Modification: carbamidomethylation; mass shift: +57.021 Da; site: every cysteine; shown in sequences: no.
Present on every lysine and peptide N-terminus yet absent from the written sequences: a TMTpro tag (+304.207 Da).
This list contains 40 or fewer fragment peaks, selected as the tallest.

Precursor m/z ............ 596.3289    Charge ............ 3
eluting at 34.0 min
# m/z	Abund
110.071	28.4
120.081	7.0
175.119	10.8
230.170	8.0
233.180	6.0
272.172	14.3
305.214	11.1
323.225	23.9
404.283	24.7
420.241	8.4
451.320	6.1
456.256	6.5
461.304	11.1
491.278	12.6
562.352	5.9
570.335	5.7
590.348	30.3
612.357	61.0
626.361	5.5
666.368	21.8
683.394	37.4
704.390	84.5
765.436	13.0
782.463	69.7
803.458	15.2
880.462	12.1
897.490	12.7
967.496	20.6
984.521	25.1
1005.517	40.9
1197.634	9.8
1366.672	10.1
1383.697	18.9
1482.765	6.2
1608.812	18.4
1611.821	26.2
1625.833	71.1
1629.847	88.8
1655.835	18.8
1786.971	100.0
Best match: VGENVSDVAPSRPR
Confidence: confident
Other contenders: none
Molecular formula: C69[13C]7H128N22[15N]2O25; Monoisotopic mass: 1785.9658 Da; Error: -0.5 ppm; Species: Rattus norvegicus; Measured neutral mass: 1785.965 Da
Fragment matches:
| m/z | ion |
|---|---|
| 175.12 | y1 |
| 272.17 | y2 |
| 305.21 | tag ion |
| 404.28 | b1 |
| 461.30 | b2 |
| 562.35 | a3 |
| 590.35 | b3 |
| 612.36 | y5 |
| 666.37 | y6-NH3 |
| 683.39 | y6 |
| 704.39 | b4 |
| 765.44 | y7-NH3 |
| 782.46 | y7 |
| 803.46 | b5 |
| 880.46 | y8-NH3 |
| 897.49 | y8 |
| 967.50 | y9-NH3 |
| 984.52 | y9 |
| 1005.52 | b7 |
| 1197.63 | y11 |
| 1366.67 | y13-NH3 |
| 1383.70 | y13 |
| 1786.97 | prec |

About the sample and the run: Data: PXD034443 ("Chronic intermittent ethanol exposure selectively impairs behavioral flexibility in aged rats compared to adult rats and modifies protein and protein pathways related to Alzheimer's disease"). This sample is of Rattus norvegicus origin. Young adult (8 weeks) and aged (70 weeks) rats received ethanol or water by gavage every other day ten times, then were tested for spatial memory and behavioral flexibility. Hippocampal proteomes and phosphoproteomes were compared between ethanol- and water-treated rats within each age group using TMTpro multiplexing, with one plex per age group fractionated into many runs. Recorded for this sample: material: hippocampus; time: aged (70 weeks old at start); tmt mix: ethanol gavage and water gavage rats; fraction: 17. Proteolysis: trypsin. Recorded on Q Exactive HF.